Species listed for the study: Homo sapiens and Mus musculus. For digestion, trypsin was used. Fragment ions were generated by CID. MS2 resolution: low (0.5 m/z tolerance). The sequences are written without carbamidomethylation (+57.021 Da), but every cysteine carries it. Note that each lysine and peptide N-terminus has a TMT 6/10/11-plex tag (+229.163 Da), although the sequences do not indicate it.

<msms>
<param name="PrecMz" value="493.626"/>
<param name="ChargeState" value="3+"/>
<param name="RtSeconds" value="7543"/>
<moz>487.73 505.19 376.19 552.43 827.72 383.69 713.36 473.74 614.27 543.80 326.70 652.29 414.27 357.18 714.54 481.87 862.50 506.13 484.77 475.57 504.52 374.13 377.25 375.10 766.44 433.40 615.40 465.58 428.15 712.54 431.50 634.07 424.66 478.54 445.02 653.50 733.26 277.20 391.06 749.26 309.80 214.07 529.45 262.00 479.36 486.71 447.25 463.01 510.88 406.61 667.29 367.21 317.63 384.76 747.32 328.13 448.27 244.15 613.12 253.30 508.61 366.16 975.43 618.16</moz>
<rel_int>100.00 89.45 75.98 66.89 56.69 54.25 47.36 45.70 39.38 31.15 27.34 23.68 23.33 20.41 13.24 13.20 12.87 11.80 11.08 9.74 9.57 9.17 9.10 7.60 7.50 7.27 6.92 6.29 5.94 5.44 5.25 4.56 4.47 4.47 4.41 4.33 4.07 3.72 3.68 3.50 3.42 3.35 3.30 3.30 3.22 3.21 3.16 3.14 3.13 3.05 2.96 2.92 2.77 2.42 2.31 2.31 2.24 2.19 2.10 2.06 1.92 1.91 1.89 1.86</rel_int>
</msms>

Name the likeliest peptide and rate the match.
#1 VDGLVNFEK 99%

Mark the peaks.
505.19  y2
376.19  y1
552.43  b8++
383.69  y4++
713.36  b5
614.27  b4
326.70  y3++
652.29  y3
414.27  b6++
357.18  b5++
714.54  b5 13C
506.13  y2 13C
377.25  y1 13C
766.44  y4
433.40  y5++
615.40  b4 13C

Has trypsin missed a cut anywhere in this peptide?
It has none.